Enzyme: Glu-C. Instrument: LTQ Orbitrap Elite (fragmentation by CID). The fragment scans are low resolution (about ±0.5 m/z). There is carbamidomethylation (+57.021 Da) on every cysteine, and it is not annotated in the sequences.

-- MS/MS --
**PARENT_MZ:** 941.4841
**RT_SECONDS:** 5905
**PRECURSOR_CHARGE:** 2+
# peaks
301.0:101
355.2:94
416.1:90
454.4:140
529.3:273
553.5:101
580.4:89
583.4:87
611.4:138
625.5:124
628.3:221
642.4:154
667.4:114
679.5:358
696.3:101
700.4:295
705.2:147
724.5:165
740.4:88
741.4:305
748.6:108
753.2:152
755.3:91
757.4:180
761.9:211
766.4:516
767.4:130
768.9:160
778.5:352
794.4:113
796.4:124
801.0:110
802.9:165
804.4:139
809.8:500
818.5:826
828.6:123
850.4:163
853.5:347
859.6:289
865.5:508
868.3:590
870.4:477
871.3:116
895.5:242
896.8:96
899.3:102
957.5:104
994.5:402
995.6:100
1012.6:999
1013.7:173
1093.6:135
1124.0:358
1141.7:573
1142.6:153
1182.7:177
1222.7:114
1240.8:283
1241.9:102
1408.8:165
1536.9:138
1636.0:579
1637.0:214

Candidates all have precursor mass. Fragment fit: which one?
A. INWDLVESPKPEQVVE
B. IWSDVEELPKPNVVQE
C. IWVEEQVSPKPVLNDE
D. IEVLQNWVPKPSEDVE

A
Matched ions (b and y): 18 for A, 6 for B, 2 for C and 6 for D.

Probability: 99%
Fragment annotation:
529.3	b4
625.5	b5-NH3
642.4	b5
700.4	y6
724.5	b6-NH3
741.4	b6
818.5	b14^2
828.6	y7
853.5	b7-NH3
868.3	b15^2
870.4	b7
871.3	b7+i
957.5	b8
1012.6	y9
1013.7	y9+i
1141.7	y10
1142.6	y10+i
1182.7	b10
1222.7	y11-H2O
1240.8	y11
1241.9	y11+i
1408.8	b12
1536.9	b13
1636.0	b14
1637.0	b14+i